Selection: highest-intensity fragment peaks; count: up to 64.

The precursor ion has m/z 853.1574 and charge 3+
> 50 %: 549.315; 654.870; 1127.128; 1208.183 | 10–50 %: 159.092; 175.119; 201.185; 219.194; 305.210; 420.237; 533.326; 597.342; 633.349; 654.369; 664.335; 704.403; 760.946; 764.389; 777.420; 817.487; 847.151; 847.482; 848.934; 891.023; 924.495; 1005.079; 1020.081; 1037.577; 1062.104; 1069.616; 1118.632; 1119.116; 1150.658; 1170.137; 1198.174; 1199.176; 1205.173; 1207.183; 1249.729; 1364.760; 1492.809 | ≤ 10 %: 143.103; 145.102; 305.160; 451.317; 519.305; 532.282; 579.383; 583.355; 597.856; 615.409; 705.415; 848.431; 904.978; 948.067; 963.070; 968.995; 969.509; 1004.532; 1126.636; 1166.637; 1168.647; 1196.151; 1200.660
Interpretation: (itraq8)-DVNK(itraq8)QDVLLFIDNIFR, 99%
Mods: an iTRAQ 8-plex tag on the N-terminus and an iTRAQ 8-plex tag on K4 | From protein: ATP synthase subunit beta, chloroplastic (atpB, A0T0D2)
Identified fragments:
175.119: y1
305.160: y2-17
305.210: cleaved tag
420.237: b1
519.305: b2
532.282: y4-17
533.326: b4^2
549.315: y4
633.349: b3
654.870: b6^2
664.335: y5
704.403: b7^2
760.946: b8^2
777.420: y6
817.487: b9^2
847.151: parent-18^3
847.482: parent-17^3
891.023: b10^2
924.495: y7
963.070: y13^2
1005.079: b12^2
1020.081: y14^2
1037.577: y8
1062.104: b13^2
1069.616: y15^2
1118.632: b14^2
1150.658: y9
1249.729: y10
1364.760: y11
1492.809: y12

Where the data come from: Taxonomy: Phaeodactylum tricornutum. The diatom Phaeodactylum tricornutum was grown under varying iron levels over a diel cycle, or under short-term nitrogen changes with different nitrogen sources. The proteome and phosphoproteome were profiled with iTRAQ labelling to find phosphorylation changes tied to nutrient status. Conditions of this sample: material: cells. Digested with trypsin. Recorded on LTQ Orbitrap Velos.